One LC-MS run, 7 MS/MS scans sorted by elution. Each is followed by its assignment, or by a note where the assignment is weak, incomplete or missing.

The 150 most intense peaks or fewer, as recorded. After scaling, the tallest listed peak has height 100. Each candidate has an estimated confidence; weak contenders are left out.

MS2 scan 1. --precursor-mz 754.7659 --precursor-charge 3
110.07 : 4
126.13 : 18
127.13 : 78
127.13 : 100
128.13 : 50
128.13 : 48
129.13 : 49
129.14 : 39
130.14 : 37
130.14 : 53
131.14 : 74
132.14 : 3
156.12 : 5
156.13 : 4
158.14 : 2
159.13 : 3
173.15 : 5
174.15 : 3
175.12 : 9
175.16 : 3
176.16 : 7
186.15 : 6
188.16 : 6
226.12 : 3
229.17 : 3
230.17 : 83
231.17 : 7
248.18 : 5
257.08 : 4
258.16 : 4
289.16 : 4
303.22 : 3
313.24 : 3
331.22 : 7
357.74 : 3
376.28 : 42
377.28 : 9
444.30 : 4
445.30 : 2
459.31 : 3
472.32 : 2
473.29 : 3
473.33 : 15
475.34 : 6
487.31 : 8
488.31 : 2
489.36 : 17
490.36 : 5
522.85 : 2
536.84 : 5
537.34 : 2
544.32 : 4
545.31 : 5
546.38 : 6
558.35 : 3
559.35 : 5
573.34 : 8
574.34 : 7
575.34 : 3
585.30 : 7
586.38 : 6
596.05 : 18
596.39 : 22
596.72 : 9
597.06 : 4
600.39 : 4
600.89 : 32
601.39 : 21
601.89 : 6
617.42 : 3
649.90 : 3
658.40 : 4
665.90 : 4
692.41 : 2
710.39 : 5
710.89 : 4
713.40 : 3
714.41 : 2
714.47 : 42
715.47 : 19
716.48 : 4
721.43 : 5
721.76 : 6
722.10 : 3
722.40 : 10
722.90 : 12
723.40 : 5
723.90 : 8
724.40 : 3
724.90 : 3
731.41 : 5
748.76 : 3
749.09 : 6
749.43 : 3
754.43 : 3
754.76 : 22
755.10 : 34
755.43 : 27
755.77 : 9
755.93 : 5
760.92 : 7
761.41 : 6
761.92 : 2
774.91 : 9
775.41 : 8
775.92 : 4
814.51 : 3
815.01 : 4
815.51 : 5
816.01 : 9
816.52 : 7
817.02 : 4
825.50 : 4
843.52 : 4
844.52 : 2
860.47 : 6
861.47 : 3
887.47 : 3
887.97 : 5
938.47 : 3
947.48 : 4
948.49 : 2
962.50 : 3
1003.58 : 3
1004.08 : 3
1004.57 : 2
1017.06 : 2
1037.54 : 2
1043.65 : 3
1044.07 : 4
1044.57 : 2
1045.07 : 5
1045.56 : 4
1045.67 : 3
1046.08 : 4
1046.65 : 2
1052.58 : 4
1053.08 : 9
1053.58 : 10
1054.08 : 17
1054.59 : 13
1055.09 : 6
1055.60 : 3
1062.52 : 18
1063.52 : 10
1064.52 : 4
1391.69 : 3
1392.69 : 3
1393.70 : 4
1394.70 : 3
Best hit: (+229.16)-SSSDLK(+100.02)DK(+229.16)EPQLK(+229.16)
Conf.: good
Next best: none close
Ions assigned: reporter ion at 126.13, reporter ion at 127.13, reporter ion at 127.13, reporter ion at 128.13, reporter ion at 128.13, reporter ion at 129.13, reporter ion at 129.14, reporter ion at 130.14, reporter ion at 130.14, reporter ion at 131.14, reporter ion M+1 at 132.14, intact tag at 230.17, intact tag M+1 at 231.17, y4++ at 357.74, y1 at 376.28, y1 M+1 at 377.28, y2 at 489.36, y2 M+1 at 490.36, y3-NH3 at 600.39, y6++ at 600.89, y6++ M+1 at 601.39, y6++ M+2 at 601.89, y3 at 617.42, y7-NH3++ at 649.90, y7++ at 658.40, b8++ at 710.39, b8++ M+1 at 710.89, y4 at 714.47, y4 M+1 at 715.47, y4 M+2 at 716.48, precursor-H2O+++ at 748.76, precursor-NH3+++ at 749.09, precursor-NH3+++ M+1 at 749.43, precursor+++ at 754.76, precursor+++ M+1 at 755.10, precursor+++ M+2 at 755.43, precursor+++ M+3 at 755.77, b9++ at 774.91, b9++ M+1 at 775.41, b9++ M+2 at 775.92, y5-H2O at 825.50, y5 at 843.52, y5 M+1 at 844.52, b11++ at 887.47, b11++ M+1 at 887.97, b6 at 947.48, b6 M+1 at 948.49, b7 at 1062.52, b7 M+1 at 1063.52, b7 M+2 at 1064.52

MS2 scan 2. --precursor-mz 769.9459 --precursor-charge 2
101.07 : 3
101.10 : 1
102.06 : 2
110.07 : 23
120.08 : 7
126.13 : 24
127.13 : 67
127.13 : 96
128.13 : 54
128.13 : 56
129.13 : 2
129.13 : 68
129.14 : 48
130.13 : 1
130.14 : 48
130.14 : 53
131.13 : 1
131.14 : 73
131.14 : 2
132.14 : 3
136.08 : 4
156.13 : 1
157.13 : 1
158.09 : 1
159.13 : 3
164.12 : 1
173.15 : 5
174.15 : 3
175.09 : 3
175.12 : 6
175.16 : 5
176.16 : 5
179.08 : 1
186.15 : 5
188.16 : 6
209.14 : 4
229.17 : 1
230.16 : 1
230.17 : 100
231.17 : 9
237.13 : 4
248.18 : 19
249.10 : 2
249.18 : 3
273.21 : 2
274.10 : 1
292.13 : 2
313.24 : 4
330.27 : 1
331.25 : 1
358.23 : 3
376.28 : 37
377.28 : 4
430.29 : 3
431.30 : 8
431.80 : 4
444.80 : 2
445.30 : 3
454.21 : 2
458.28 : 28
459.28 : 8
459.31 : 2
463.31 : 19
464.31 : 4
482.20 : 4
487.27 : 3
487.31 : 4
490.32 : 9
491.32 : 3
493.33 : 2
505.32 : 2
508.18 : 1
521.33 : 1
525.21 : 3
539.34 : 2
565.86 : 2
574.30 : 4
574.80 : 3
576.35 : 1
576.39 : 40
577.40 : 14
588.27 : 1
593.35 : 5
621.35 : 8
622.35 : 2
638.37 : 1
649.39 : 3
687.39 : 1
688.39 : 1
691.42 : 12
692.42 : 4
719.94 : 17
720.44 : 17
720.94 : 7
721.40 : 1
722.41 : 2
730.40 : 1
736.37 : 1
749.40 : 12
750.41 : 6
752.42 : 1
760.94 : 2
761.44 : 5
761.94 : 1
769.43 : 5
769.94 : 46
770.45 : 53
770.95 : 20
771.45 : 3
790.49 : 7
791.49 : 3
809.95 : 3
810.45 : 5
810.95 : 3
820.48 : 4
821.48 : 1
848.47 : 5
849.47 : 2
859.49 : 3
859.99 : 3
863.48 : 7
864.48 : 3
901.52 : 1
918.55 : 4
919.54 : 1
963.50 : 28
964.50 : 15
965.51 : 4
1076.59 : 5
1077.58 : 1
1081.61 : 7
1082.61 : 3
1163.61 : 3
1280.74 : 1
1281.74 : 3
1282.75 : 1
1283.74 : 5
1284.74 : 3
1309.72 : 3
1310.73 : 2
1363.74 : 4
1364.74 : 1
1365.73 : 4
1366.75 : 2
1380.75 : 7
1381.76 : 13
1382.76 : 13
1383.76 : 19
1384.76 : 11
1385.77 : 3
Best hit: (+229.16)-K(+100.02)YQVDLSK(+229.16)
Conf.: good
Next best: none close
Ions assigned: Imm-Q at 101.07, reporter ion at 126.13, reporter ion at 127.13, reporter ion at 127.13, reporter ion at 128.13, reporter ion at 128.13, reporter ion at 129.13, reporter ion at 129.13, reporter ion at 129.14, reporter ion at 130.13, reporter ion at 130.14, reporter ion at 130.14, reporter ion at 131.13, reporter ion at 131.14, reporter ion at 131.14, reporter ion M+1 at 132.14, Imm-Y at 136.08, intact tag at 230.17, intact tag M+1 at 231.17, y1 at 376.28, y1 M+1 at 377.28, a1 at 430.29, y2-H2O at 445.30, b1 at 458.28, b1 M+1 at 459.28, y2 at 463.31, y2 M+1 at 464.31, y3 at 576.39, y3 M+1 at 577.40, a2 at 593.35, b2 at 621.35, b2 M+1 at 622.35, y4 at 691.42, y4 M+1 at 692.42, a3 at 721.40, b3 at 749.40, b3 M+1 at 750.41, precursor-H2O++ at 760.94, precursor-NH3++ at 761.44, precursor-NH3++ M+1 at 761.94, precursor++ at 769.94, precursor++ M+1 at 770.45, precursor++ M+2 at 770.95, precursor++ M+3 at 771.45, y5 at 790.49, y5 M+1 at 791.49, a4 at 820.48, a4 M+1 at 821.48, b4 at 848.47, b4 M+1 at 849.47, y6-NH3 at 901.52, y6 at 918.55, y6 M+1 at 919.54, b5 at 963.50, b5 M+1 at 964.50, b5 M+2 at 965.51, b6 at 1076.59, y7 at 1081.61, y7 M+1 at 1082.61, b7 at 1163.61

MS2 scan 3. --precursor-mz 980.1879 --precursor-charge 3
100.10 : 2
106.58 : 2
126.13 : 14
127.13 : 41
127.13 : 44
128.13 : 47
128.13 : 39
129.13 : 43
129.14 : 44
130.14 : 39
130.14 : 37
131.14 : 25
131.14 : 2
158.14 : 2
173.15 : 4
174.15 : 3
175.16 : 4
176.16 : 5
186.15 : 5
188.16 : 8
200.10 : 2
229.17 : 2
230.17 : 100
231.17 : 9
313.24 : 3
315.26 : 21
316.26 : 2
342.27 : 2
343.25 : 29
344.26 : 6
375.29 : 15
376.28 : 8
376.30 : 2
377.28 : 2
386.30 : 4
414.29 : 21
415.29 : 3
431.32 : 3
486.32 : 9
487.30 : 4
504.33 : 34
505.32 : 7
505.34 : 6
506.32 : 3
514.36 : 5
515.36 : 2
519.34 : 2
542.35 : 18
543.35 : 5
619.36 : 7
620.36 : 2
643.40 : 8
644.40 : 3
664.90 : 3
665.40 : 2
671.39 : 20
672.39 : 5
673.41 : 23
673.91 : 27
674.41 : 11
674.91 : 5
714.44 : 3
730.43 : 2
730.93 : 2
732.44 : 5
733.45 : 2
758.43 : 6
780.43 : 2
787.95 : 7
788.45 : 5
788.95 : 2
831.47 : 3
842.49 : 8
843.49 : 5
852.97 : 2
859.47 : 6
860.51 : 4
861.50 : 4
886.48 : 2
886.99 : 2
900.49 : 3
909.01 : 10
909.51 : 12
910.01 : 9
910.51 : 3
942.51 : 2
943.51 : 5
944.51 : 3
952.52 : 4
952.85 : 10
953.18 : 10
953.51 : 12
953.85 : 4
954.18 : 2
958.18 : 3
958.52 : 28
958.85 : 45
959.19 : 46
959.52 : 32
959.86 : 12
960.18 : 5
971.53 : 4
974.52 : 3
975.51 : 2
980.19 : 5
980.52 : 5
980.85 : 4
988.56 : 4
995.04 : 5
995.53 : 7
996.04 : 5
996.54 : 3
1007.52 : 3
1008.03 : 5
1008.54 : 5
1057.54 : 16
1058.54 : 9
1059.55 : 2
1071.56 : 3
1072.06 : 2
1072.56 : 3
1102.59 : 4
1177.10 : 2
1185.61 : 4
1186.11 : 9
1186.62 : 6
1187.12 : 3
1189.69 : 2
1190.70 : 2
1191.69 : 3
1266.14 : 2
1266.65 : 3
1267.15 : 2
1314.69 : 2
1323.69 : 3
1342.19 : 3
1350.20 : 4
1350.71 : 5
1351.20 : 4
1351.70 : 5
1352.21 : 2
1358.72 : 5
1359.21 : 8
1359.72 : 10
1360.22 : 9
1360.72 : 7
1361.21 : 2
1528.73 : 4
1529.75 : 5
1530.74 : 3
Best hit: none found

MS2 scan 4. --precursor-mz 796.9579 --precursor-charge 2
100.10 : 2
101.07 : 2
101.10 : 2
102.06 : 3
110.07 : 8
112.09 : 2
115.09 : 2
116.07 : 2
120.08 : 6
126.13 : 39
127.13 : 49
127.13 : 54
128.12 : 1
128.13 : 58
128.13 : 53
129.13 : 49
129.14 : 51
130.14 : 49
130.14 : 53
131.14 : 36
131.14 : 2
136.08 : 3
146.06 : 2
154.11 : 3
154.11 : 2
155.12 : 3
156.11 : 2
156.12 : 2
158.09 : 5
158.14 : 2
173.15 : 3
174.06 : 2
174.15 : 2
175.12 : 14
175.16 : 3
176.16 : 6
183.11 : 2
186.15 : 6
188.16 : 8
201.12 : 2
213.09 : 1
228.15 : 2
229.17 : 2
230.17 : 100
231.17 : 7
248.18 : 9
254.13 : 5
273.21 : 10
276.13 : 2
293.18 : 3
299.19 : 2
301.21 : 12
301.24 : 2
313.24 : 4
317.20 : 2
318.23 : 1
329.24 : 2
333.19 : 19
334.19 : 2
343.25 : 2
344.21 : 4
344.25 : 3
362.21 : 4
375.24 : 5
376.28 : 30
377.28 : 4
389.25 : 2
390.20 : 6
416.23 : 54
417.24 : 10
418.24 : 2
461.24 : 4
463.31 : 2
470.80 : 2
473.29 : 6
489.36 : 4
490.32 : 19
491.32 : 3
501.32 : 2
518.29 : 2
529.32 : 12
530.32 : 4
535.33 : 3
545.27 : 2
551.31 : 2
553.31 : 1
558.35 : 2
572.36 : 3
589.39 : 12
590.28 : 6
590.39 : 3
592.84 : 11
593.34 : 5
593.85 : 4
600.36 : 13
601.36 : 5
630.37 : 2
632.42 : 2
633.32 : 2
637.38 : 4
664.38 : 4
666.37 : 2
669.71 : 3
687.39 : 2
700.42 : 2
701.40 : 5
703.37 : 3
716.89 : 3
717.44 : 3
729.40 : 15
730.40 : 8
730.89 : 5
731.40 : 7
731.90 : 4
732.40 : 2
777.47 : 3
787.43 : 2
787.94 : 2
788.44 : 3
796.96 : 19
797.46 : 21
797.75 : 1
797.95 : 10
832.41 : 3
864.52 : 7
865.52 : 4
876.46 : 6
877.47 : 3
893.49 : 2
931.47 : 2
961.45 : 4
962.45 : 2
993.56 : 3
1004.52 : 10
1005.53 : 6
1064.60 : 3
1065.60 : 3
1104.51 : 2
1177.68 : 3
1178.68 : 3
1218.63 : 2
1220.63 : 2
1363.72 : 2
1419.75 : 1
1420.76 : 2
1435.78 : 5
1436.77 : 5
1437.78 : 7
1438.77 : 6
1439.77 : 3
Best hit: (+229.16)-ADIAEFQVNK(+229.16)
Conf.: fair
Next best: none close
Ions assigned: Imm-Q at 101.07, Imm-E at 102.06, Imm-F at 120.08, reporter ion at 126.13, reporter ion at 127.13, reporter ion at 127.13, reporter ion at 128.12, reporter ion at 128.13, reporter ion at 128.13, reporter ion at 129.13, reporter ion at 129.14, reporter ion at 130.14, reporter ion at 130.14, reporter ion at 131.14, reporter ion at 131.14, intact tag at 230.17, intact tag M+1 at 231.17, a1 at 273.21, b1 at 301.21, y1 at 376.28, y1 M+1 at 377.28, b2 at 416.23, b2 M+1 at 417.24, b2 M+2 at 418.24, internal IAEF at 461.24, y2-NH3 at 473.29, y2 at 490.32, y2 M+1 at 491.32, a3 at 501.32, b3 at 529.32, b3 M+1 at 530.32, y3-NH3 at 572.36, y3 at 589.39, y3 M+1 at 590.39, b4 at 600.36, b4 M+1 at 601.36, y4-NH3 at 700.42, a5 at 701.40, y4 at 717.44, b5 at 729.40, b5 M+1 at 730.40, precursor-NH3++ at 788.44, precursor++ at 796.96, precursor++ M+1 at 797.46, y5 at 864.52, y5 M+1 at 865.52, b6 at 876.46, b6 M+1 at 877.47, y6 at 993.56, b7 at 1004.52, b7 M+1 at 1005.53, y7 at 1064.60, y7 M+1 at 1065.60, y8 at 1177.68, y8 M+1 at 1178.68

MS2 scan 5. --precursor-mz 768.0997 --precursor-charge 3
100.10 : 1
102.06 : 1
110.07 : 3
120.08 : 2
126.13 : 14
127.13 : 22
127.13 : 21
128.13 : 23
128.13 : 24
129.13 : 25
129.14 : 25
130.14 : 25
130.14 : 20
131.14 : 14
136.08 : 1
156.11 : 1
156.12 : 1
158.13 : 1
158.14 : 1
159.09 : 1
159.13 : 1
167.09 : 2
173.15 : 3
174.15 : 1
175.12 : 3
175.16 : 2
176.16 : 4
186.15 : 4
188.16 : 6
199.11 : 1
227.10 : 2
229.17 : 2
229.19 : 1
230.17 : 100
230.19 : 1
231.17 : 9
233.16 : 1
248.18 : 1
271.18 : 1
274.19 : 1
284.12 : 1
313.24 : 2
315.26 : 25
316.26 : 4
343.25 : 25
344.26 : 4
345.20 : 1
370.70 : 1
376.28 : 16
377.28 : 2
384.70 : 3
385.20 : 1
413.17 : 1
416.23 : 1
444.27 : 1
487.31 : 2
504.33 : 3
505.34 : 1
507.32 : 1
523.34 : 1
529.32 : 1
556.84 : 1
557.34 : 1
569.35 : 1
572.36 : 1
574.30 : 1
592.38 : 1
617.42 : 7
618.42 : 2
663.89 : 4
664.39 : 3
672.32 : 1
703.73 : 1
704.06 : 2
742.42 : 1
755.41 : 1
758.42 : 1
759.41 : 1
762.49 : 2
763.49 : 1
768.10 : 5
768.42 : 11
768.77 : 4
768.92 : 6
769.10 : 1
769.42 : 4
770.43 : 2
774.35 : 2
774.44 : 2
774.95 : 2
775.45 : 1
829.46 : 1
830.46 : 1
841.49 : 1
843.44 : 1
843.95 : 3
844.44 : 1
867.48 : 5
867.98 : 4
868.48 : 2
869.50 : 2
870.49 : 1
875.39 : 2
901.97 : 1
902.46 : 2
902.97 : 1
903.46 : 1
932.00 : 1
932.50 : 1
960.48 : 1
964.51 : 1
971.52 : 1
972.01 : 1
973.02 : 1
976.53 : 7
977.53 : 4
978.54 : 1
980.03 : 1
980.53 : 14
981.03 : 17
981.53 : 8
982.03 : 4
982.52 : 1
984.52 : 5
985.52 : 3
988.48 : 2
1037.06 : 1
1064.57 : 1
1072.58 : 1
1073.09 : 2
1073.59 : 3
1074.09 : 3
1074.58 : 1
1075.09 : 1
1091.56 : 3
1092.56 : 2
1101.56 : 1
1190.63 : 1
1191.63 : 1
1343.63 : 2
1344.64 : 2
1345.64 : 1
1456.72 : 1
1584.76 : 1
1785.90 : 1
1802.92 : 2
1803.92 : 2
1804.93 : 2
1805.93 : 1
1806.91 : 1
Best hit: (+229.16)-IPEGEK(+229.16)VDFD(-18.01)DIQK(+229.16)
Conf.: tentative
Next best: (+229.16)-IPEGEK(+229.16)VDFDD(-18.01)IQK(+229.16) (tentative)
The site of the modification is ambiguous.
Ions assigned under the best match: Imm-E at 102.06, Imm-F at 120.08, reporter ion at 126.13, reporter ion at 127.13, reporter ion at 127.13, reporter ion at 128.13, reporter ion at 128.13, reporter ion at 129.13, reporter ion at 129.14, reporter ion at 130.14, reporter ion at 130.14, reporter ion at 131.14, internal PE-CO at 199.11, internal PE at 227.10, intact tag at 230.17, intact tag M+1 at 231.17, internal PEG at 284.12, a1 at 315.26, a1 M+1 at 316.26, b1 at 343.25, b1 M+1 at 344.26, y1 at 376.28, y1 M+1 at 377.28, internal PEGE at 413.17, y2-NH3 at 487.31, y2 at 504.33, y2 M+1 at 505.34, b6++ at 556.84, b6++ M+1 at 557.34, b3 at 569.35, internal K(+229.16)VD at 572.36, y3 at 617.42, y3 M+1 at 618.42, b8++ at 663.89, b8++ M+1 at 664.39, b5 at 755.41, precursor+++ at 768.10, internal PEGEK(+229.16) at 770.43, y9++ at 774.44, y9++ M+1 at 774.95, y9++ M+2 at 775.45, y5 at 829.46, y5 M+1 at 830.46, b11++ at 843.44, b11++ M+1 at 843.95, b11++ M+2 at 844.44, y11++ at 867.48, y11++ M+1 at 867.98, y11++ M+2 at 868.48, internal PEGEK(+229.16)V at 869.50, internal PEGEK(+229.16)V M+1 at 870.49, y12++ at 932.00, y12++ M+1 at 932.50, y13-H2O++ at 971.52, y13-H2O++ M+1 at 972.01, y6 at 976.53, y6 M+1 at 977.53, y6 M+2 at 978.54, y13++ at 980.53, y13++ M+1 at 981.03, y13++ M+2 at 981.53, y13++ M+3 at 982.03, y7 at 1091.56, y7 M+1 at 1092.56, y8 at 1190.63, y8 M+1 at 1191.63

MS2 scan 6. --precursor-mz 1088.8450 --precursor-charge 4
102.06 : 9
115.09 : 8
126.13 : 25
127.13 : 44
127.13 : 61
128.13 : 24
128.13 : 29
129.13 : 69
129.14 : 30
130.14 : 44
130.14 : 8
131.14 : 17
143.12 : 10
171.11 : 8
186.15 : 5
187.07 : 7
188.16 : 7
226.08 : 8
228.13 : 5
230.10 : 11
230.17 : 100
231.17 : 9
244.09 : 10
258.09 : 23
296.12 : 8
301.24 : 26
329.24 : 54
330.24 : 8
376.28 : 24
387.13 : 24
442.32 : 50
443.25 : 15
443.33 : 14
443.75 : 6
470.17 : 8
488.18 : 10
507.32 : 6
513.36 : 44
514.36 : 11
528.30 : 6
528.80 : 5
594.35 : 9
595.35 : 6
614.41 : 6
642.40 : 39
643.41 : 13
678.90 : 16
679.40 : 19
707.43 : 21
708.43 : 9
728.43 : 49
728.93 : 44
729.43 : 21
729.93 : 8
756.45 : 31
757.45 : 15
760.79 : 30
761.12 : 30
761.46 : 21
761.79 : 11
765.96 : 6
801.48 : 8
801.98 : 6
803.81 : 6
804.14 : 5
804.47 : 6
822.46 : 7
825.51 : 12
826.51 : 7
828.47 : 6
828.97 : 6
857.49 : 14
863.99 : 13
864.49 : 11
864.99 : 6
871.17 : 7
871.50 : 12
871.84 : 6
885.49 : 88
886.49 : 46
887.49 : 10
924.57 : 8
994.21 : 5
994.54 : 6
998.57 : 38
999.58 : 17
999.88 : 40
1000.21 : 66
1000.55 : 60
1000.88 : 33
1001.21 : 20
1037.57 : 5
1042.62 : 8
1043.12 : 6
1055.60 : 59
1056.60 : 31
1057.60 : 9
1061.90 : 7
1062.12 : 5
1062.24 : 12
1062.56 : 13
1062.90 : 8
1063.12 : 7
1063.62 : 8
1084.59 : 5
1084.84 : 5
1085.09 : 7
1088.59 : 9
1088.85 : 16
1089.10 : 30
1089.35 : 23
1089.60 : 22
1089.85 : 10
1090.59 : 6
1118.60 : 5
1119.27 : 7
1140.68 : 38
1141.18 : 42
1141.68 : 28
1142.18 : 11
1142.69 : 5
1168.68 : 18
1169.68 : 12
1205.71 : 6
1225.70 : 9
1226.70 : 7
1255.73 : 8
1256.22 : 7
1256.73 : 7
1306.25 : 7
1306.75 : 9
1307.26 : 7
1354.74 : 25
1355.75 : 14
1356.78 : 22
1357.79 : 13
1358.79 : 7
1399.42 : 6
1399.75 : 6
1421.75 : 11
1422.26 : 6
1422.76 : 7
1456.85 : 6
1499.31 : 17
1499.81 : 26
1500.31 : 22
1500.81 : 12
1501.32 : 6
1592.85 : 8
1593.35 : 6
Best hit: (+229.16)-VLAENEIGIGEPC(+57.02)ETTEPVK(+229.16)AAEVPAPIRDLSMK(+229.16) with an M+1 precursor
Conf.: firm
Next best: none close
Ions assigned: Imm-E at 102.06, reporter ion at 126.13, reporter ion at 127.13, reporter ion at 127.13, reporter ion at 128.13, reporter ion at 128.13, reporter ion at 129.13, reporter ion at 129.14, reporter ion at 130.14, reporter ion at 130.14, reporter ion at 131.14, internal IG-CO at 143.12, internal IG at 171.11, internal GE at 187.07, internal EN-H2O at 226.08, internal GIG at 228.13, internal PC(+57.02)-CO at 230.10, intact tag at 230.17, intact tag M+1 at 231.17, internal EN at 244.09, internal PC(+57.02) at 258.09, a1 at 301.24, b1 at 329.24, b1 M+1 at 330.24, y1 at 376.28, internal EPC(+57.02) at 387.13, b2 at 442.32, b2 M+1 at 443.33, internal PC(+57.02)ET at 488.18, y2 at 507.32, b3 at 513.36, b3 M+1 at 514.36, y3 at 594.35, internal PIRDL at 595.35, a4 at 614.41, b4 at 642.40, b4 M+1 at 643.41, y10++ at 678.90, y10++ M+1 at 679.40, y4 at 707.43, y4 M+1 at 708.43, y11++ at 728.43, y11++ M+1 at 728.93, y11++ M+2 at 729.43, y11++ M+3 at 729.93, b5 at 756.45, b5 M+1 at 757.45, y17+++ at 760.79, y17+++ M+1 at 761.12, y17+++ M+2 at 761.46, y17+++ M+3 at 761.79, y18+++ at 803.81, y18+++ M+1 at 804.14, y18+++ M+2 at 804.47, y5 at 822.46, internal PVK(+229.16)AAE at 825.51, internal PVK(+229.16)AAE M+1 at 826.51, y13++ at 828.47, y13++ M+1 at 828.97, a6 at 857.49, y14++ at 863.99, y14++ M+1 at 864.49, y14++ M+2 at 864.99, y20+++ at 871.17, y20+++ M+1 at 871.50, y20+++ M+2 at 871.84, b6 at 885.49, b6 M+1 at 886.49, b6 M+2 at 887.49, b7 at 998.57, b7 M+1 at 999.58, y23+++ at 999.88, y23+++ M+1 at 1000.21, y23+++ M+2 at 1000.55, y23+++ M+3 at 1000.88, y15++ at 1042.62, y15++ M+1 at 1043.12, b8 at 1055.60, b8 M+1 at 1056.60, b8 M+2 at 1057.60, y25+++ at 1061.90, y25+++ M+1 at 1062.24, precursor++++ at 1088.59, precursor++++ M+1 at 1088.85, precursor++++ M+2 at 1089.10, precursor++++ M+3 at 1089.35, y27+++ at 1118.60, y17++ at 1140.68, y17++ M+1 at 1141.18, y17++ M+2 at 1141.68, y17++ M+3 at 1142.18, b9 at 1168.68, b9 M+1 at 1169.68, b10 at 1225.70, b10 M+1 at 1226.70, y19++ at 1255.73, y19++ M+1 at 1256.22, y19++ M+2 at 1256.73, y20++ at 1306.25, y20++ M+1 at 1306.75, y20++ M+2 at 1307.26, b11 at 1354.74, b11 M+1 at 1355.75, y10 at 1356.78, y10 M+1 at 1357.79, y10 M+2 at 1358.79, y23++ at 1499.31, y23++ M+1 at 1499.81, y23++ M+2 at 1500.31, y23++ M+3 at 1500.81

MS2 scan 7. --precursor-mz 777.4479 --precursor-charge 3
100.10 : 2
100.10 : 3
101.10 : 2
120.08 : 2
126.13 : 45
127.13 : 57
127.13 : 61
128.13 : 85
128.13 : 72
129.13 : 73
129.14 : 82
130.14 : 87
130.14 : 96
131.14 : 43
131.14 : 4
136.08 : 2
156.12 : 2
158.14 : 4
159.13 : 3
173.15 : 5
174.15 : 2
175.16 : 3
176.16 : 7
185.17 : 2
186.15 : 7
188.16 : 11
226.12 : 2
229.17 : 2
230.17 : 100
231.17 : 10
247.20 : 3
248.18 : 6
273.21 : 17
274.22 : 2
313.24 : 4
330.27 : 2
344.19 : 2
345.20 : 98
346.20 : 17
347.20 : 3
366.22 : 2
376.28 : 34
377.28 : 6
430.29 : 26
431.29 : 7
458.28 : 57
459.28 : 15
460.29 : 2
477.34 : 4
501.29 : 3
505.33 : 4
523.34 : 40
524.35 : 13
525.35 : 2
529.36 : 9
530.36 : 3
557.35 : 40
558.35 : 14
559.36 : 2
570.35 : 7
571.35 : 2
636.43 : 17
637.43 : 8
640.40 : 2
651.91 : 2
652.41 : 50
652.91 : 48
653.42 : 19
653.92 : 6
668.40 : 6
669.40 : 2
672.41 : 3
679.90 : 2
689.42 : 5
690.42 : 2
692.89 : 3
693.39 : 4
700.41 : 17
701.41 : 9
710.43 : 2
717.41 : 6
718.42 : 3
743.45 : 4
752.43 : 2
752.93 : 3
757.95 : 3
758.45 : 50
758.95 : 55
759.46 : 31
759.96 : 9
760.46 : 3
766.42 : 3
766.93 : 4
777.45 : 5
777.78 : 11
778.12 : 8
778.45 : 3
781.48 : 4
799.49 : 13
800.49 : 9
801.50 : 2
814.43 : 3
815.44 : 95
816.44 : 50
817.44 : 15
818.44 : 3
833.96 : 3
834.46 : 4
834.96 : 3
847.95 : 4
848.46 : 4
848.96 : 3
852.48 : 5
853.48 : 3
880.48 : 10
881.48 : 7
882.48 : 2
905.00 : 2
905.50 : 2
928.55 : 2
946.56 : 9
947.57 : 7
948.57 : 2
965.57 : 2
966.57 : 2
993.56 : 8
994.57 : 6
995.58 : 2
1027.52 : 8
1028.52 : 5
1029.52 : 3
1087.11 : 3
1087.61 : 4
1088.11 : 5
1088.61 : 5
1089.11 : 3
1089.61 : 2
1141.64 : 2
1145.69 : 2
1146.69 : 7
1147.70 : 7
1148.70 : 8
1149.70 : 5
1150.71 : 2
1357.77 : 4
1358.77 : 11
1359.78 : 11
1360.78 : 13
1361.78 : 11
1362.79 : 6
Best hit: (+229.16)-DIVE(+14.02)DPDK(+229.16)FYIFK(+229.16)
Conf.: good
Next best: none close
Ions assigned: Imm-F at 120.08, reporter ion at 126.13, reporter ion at 127.13, reporter ion at 127.13, reporter ion at 128.13, reporter ion at 128.13, reporter ion at 129.13, reporter ion at 129.14, reporter ion at 130.14, reporter ion at 130.14, reporter ion at 131.14, reporter ion at 131.14, Imm-Y at 136.08, intact tag at 230.17, intact tag M+1 at 231.17, b1 at 345.20, b1 M+1 at 346.20, b1 M+2 at 347.20, y1 at 376.28, y1 M+1 at 377.28, a2 at 430.29, a2 M+1 at 431.29, b2 at 458.28, b2 M+1 at 459.28, b2 M+2 at 460.29, y2-H2O at 505.33, y2 at 523.34, y2 M+1 at 524.35, y2 M+2 at 525.35, a3 at 529.36, a3 M+1 at 530.36, b3 at 557.35, b3 M+1 at 558.35, b3 M+2 at 559.36, internal PDK(+229.16) at 570.35, internal PDK(+229.16) M+1 at 571.35, y3 at 636.43, y3 M+1 at 637.43, y6++ at 652.41, y6++ M+1 at 652.91, y6++ M+2 at 653.42, y6++ M+3 at 653.92, internal K(+229.16)FY at 668.40, internal K(+229.16)FY M+1 at 669.40, a4 at 672.41, b8++ at 692.89, b8++ M+1 at 693.39, b4 at 700.41, b4 M+1 at 701.41, internal PDK(+229.16)F at 717.41, internal PDK(+229.16)F M+1 at 718.42, y8++ at 758.45, y8++ M+1 at 758.95, y8++ M+2 at 759.46, y8++ M+3 at 759.96, b9++ at 766.42, b9++ M+1 at 766.93, precursor+++ at 777.45, precursor+++ M+1 at 777.78, precursor+++ M+2 at 778.12, precursor+++ M+3 at 778.45, y4-H2O at 781.48, y4 at 799.49, y4 M+1 at 800.49, y4 M+2 at 801.50, b5 at 815.44, b5 M+1 at 816.44, b5 M+2 at 817.44, b5 M+3 at 818.44, b10++ at 847.95, b10++ M+1 at 848.46, b10++ M+2 at 848.96, internal PDK(+229.16)FY at 880.48, internal PDK(+229.16)FY M+1 at 881.48, internal PDK(+229.16)FY M+2 at 882.48, y5 at 946.56, y5 M+1 at 947.57, y5 M+2 at 948.57, y12++ at 993.56, b7 at 1027.52, b7 M+1 at 1028.52, b7 M+2 at 1029.52

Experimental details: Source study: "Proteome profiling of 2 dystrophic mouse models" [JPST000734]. The sample derives from Mus musculus. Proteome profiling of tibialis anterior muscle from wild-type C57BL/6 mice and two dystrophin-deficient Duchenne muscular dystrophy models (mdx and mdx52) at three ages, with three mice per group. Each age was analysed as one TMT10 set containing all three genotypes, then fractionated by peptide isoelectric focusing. Recorded for this sample: strain: C57BL/6 background; material: tibialis anterior muscle; health: mixed: healthy and Duchenne muscular dystrophy models; time: 16 weeks of age; multiplexed genotypes: wild type, mdx, mdx52 (3 mice each); fraction: IEF fraction 37. Protease for the digest: trypsin. Instrument = Q Exactive; fragmentation = HCD.